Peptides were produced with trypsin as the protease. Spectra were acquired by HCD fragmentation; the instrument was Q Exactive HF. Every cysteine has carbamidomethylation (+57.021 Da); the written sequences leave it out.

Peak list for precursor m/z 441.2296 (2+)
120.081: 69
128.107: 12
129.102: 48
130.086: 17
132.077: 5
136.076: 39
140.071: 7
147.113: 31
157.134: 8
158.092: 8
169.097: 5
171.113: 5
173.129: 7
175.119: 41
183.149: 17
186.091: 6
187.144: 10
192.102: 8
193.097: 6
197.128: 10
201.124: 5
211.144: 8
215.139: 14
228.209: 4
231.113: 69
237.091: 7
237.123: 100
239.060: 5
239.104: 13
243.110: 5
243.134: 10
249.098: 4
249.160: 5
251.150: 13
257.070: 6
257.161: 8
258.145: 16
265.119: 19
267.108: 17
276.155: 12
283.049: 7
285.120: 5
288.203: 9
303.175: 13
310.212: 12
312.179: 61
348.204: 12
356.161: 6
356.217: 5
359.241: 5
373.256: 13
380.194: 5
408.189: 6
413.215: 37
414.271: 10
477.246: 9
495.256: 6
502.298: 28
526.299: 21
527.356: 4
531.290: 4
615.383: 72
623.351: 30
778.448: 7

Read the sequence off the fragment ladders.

Charge 2+ and m/z 441.2296 put the neutral mass of the precursor at 880.445 Da.

Start at 19.018 (water plus a proton) and follow the y series from the C-terminus:
y1 147.113: +128.095 = K
y2 276.155: +129.042 = E
y3 413.215: +137.060 = H
y4 526.299: +113.084 = L/I
y5 623.351: +97.052 = P
The gap from the last y ion to the whole peptide (MH+) is 258.10, which corresponds to a gap consistent with E + E

These steps get as far as [gap 258.10]PLHEK, leaving the gaps open. Mass does not tell L from I, so L stands for either.

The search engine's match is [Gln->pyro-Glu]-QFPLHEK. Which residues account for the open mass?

Gap 258.10 -> [Gln->pyro-Glu]-QF (258.100)
Its calculated mass is 880.444 Da, and the precursor gives 880.445.

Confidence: almost certain
Fragment assignments: 120.081: imm F, 129.102: y1-H2O, 130.086: y1-NH3, 147.113: y1, 231.113: a2, 258.145: y2-H2O, 276.155: y2, 303.175: y5-H2O++, 312.179: y5++, 348.204: internal-PLH, 356.161: b3, 380.194: internal-LHE, 413.215: y3, 477.246: internal-PLHE, 526.299: y4, 623.351: y5